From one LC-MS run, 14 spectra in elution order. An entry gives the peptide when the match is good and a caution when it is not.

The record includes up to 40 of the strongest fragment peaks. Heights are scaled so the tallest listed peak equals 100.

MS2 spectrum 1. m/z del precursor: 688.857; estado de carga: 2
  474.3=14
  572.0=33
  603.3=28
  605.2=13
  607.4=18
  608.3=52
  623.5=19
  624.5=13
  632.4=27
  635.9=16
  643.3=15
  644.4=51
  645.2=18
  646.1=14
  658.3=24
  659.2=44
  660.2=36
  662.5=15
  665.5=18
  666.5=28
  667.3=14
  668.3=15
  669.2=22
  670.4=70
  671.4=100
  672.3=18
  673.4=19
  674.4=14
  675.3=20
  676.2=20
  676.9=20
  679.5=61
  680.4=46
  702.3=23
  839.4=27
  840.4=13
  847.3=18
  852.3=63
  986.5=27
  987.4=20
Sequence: YAGVFHVEKNGR
How sure: secure
Mods: none
Elemental formula: C62H93N19O17
Source protein: CD44 antigen (Cd44, P15379)
Protein positions: 32-43
Explained peaks:
679.5: parent-H2O++
572.0: y10++
603.3: y5
986.5: y8
839.4: y7
702.3: y6
675.3: b6
987.4: y8 13C
607.4: y11++
474.3: y4
840.4: y7 13C

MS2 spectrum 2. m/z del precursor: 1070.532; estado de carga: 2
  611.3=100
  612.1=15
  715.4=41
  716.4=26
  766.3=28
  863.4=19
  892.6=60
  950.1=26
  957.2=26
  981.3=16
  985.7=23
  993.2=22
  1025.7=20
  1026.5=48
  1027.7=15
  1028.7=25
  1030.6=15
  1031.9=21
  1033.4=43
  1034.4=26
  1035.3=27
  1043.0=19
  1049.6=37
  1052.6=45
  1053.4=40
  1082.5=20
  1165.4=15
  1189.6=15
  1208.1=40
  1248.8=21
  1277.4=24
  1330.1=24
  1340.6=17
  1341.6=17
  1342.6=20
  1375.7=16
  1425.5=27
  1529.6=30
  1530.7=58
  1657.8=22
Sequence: LKDWQEGGYTVHDKPNPR
How sure: probable
Mods: none
Elemental formula: C95H142N28O29
Source protein: Long-chain-fatty-acid--CoA ligase 4 (Acsl4, Q9QUJ7)
Protein positions: 499-516
Explained peaks:
611.3: y5
892.6: y15++
1529.6: b13
950.1: y16++
1277.4: b11
1657.8: b14
863.4: y7
1341.6: y12 13C
1340.6: y12
612.1: y5 13C

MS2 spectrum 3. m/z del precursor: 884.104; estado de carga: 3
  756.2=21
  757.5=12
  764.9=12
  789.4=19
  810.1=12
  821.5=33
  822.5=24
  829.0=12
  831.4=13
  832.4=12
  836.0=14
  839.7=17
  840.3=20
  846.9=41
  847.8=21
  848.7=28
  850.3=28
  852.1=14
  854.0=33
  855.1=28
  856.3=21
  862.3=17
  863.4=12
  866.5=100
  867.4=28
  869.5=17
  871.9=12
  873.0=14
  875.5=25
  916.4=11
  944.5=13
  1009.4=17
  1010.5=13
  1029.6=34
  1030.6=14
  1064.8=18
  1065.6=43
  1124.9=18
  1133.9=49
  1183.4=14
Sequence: SVVVHAGEDDLGKGGNQASLQNGNAGR
How sure: probable
Mods: none
Elemental formula: C107H176N38O41
Source protein: Extracellular superoxide dismutase [Cu-Zn] (Sod3, O09164)
Protein positions: 191-217
Explained peaks:
1133.9: y23++
1029.6: y21++
821.5: y17++
1009.4: b10
1010.5: b10 13C
764.9: y16++
916.4: y9

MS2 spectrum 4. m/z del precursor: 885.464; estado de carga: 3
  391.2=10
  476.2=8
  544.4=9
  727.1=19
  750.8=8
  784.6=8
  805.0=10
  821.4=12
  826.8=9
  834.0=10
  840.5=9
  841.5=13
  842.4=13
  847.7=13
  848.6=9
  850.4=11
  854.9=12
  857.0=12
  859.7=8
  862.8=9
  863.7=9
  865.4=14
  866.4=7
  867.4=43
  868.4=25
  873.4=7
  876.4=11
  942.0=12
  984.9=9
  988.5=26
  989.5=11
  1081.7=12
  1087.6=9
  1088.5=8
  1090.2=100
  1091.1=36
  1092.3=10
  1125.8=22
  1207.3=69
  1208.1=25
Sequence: IKYAPISGGDHAEIDVPKSQQATTK
How sure: probable
Mods: none
Elemental formula: C116H188N32O39
Source protein: Tenascin (Tnc, Q80YX1)
Protein positions: 925-949
Explained peaks:
1090.2: y21++
1207.3: y23++
988.5: y9
1125.8: y22++
727.1: b14++ or y21+++
989.5: y9 13C
834.0: b16++
544.4: y10++
1087.6: y10
984.9: y19++
826.8: y15++
784.6: b15++
750.8: y22+++
476.2: b4

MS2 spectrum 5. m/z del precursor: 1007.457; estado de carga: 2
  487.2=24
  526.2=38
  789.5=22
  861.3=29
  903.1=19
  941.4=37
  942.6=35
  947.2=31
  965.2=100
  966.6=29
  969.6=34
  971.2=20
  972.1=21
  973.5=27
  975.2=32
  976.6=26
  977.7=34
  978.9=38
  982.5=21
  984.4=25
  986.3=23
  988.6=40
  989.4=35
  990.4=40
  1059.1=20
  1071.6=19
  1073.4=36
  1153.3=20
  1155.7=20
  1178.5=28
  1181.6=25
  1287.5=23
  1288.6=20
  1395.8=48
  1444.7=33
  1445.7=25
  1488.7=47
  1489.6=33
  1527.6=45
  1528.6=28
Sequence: LSKEC(+57.02)VGSPDPDLEPGEAN
How sure: uncertain
Explained peaks:
1527.6: b14
941.4: y9
1073.4: b10
861.3: b8
1528.6: b14 13C
487.2: y5
1153.3: y11

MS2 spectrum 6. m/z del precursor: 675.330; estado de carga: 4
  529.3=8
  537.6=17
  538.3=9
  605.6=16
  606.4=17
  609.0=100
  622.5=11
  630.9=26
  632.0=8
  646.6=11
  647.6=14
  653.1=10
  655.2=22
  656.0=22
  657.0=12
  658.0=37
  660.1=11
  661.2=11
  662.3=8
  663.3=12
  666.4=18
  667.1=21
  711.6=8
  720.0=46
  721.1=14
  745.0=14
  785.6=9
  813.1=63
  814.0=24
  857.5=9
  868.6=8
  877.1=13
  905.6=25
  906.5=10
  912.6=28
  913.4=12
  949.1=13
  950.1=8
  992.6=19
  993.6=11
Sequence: KRPDFASSGQWEVYTQSNGKEQR
How sure: probable
Mods: none
Elemental formula: C116H176N36O39
Source protein: Dimethylaniline monooxygenase [N-oxide-forming] 2 (Fmo2, Q8K2I3)
Protein positions: 115-137
Explained peaks:
813.1: y13++
720.0: y12++
630.9: b11++
905.6: y15++
992.6: y17++
745.0: b13++
949.1: y16++
877.1: y14++ or b15++

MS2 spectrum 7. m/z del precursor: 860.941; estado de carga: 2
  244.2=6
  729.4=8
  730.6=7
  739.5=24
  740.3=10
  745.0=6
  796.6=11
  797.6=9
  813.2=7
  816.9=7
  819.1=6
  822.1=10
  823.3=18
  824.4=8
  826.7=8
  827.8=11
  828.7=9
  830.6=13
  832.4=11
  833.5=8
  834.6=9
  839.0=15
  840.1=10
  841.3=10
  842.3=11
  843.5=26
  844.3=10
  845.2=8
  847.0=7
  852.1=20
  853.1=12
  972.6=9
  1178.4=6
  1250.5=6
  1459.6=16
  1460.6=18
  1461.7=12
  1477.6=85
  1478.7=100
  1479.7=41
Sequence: ERKESLDVYELDPK
How sure: uncertain
Explained peaks:
1477.6: b12
739.5: b12++
852.1: parent-H2O++
1460.6: b12-NH3
1459.6: b12-H2O
1461.7: b12-NH3 13C
796.6: y13++
244.2: y2
1178.4: y10

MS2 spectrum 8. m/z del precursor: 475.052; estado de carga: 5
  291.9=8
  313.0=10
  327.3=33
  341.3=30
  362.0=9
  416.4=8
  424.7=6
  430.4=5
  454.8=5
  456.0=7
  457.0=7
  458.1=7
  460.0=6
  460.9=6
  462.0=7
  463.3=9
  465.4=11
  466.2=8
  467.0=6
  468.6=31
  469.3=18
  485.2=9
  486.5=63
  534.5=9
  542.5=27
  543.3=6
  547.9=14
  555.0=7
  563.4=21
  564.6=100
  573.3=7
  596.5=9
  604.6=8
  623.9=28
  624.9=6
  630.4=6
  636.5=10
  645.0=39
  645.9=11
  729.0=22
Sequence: NKQNPVYAPLYFPEELHRR
How sure: probable
Mods: none
Elemental formula: C109H163N31O29
Source protein: Heme oxygenase 1 (Hmox1, P14901)
Protein positions: 68-86
Explained peaks:
564.6: y13+++
486.5: y11+++
645.0: b11++
341.3: b6++
623.9: y9++
542.5: y8++
729.0: y11++
563.4: b10++ or y4-H2O
485.2: b4
416.4: y9+++
291.9: b5++

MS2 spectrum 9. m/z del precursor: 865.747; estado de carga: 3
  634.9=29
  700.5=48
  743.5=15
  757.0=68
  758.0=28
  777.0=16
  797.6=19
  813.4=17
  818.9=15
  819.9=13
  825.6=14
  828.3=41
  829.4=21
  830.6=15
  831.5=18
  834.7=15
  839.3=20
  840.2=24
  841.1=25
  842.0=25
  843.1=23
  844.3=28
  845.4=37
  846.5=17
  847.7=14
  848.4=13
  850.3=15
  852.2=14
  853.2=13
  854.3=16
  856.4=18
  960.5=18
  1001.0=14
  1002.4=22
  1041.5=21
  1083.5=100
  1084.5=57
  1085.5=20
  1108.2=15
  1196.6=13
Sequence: GMDMGAKVPDEHMIPIENLMNPR
How sure: uncertain
Explained peaks:
1083.5: y9
757.0: b14++
1084.5: y9 13C
700.5: b13++
634.9: b12++
1002.4: b10
797.6: y13++
856.4: y7-NH3
1196.6: y10

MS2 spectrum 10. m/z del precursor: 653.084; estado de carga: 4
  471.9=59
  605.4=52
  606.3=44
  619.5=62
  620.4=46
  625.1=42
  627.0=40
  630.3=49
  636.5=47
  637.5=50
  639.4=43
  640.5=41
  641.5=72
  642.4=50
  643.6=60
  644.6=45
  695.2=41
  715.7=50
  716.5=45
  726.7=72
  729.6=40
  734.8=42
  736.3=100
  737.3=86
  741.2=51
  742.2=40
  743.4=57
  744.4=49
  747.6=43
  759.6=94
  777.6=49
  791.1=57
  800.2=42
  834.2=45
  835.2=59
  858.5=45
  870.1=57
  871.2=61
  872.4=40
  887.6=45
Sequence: IVC(+57.02)SGLLQASSSNLISGSVMSIEEK
How sure: probable
Mods: carbamidomethylation on C3
Elemental formula: C109H189N29O40S2
Source protein: Prenylcysteine oxidase 1 (Pcyox1, Q9CQF9)
Protein positions: 256-280
Explained peaks:
736.3: y6
791.1: y15++
870.1: y17++
743.4: b7
605.4: y5
630.3: b6
747.6: y14++

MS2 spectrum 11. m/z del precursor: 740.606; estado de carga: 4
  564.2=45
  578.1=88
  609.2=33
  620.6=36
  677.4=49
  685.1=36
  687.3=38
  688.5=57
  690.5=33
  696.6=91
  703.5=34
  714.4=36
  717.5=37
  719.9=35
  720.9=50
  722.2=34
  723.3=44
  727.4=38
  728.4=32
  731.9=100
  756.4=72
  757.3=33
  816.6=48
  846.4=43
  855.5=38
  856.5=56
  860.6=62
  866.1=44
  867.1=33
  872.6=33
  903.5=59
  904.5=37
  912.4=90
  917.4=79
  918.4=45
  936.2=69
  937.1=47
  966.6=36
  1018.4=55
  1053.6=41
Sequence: DPTNIKWGEAGAEYVVESTGVFTTMEK
How sure: probable
Mods: none
Elemental formula: C131H199N31O45S
Explained peaks:
912.4: y8 or b8
756.4: y6
860.6: y15++
816.6: b15++
866.1: b16++
855.5: y7 or b7
714.4: y13++
609.2: y5
757.3: y6 13C

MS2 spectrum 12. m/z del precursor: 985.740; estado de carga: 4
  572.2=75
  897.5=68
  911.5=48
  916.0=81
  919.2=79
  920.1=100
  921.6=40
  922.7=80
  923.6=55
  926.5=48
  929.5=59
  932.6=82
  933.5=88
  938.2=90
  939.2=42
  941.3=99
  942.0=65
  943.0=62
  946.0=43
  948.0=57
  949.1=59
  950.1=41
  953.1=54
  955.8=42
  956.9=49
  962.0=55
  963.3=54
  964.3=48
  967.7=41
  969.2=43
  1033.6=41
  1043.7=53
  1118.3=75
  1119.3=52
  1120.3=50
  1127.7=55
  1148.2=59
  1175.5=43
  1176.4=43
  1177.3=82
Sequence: QWIVFDGDVDPEWVENLNSVLDDNKLLTLPNGER
How sure: uncertain
Explained peaks:
1177.3: y21++
572.2: y5
1127.7: y20++
1175.5: b10

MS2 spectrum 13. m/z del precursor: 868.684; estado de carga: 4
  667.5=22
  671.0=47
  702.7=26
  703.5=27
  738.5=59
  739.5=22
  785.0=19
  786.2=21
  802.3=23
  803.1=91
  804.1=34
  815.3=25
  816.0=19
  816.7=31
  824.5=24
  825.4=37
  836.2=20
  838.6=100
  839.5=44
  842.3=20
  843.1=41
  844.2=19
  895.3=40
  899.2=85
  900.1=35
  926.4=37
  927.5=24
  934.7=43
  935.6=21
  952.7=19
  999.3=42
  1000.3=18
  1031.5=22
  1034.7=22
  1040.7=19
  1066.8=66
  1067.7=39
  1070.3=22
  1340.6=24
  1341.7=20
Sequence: DVESDSAKQFLLAAEAIDDIPFGITSNSGVFSK
How sure: probable
Mods: none
Elemental formula: C154H239N37O54
Source protein: Protein disulfide-isomerase (P4hb, P09103)
Protein positions: 165-197
Explained peaks:
838.6: b16++
803.1: b15++
899.2: y17++
1066.8: b20++
738.5: y7 or b14++
671.0: y13++
934.7: y18++
999.3: y19++
895.3: b17++
825.4: y8
926.4: y9
702.7: b13++
815.3: b8-NH3
927.5: y9 13C
1340.6: y13
1034.7: y20++
1070.3: y21++
667.5: b12++
1341.7: y13 13C
842.3: y16++
785.0: y15++
952.7: b18++

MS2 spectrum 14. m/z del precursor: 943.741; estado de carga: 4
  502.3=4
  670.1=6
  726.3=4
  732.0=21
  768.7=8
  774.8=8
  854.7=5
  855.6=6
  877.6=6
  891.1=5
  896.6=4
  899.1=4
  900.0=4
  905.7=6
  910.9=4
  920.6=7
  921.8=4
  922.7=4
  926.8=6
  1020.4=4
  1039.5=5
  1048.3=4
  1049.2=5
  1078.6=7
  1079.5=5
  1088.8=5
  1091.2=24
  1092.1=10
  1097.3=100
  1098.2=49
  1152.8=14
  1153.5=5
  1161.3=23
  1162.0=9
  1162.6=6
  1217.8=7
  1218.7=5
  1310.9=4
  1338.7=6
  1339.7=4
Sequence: ISTSLPVLDLIDAIQPGSINYDLLKTENLDDEEK
How sure: probable
Mods: none
Elemental formula: C166H271N39O60
Source protein: Plastin-2 (Lcp1, Q61233)
Protein positions: 546-579
Explained peaks:
1097.3: y19++
1091.2: y29+++
1161.3: y20++
732.0: y19+++
1152.8: b11
1217.8: y21++
1338.7: b13
1339.7: b13 13C

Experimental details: Species: Mus musculus. Conditions of this sample: material: pulmonary artery smooth muscle cells; genotype: BMPR2 mutant, PERK conditional knockout; treatment: hypoxia. Digestion: trypsin. The peptides were measured on Orbitrap Fusion ETD. Low-resolution MS/MS; allow 0.5 m/z on fragment masses.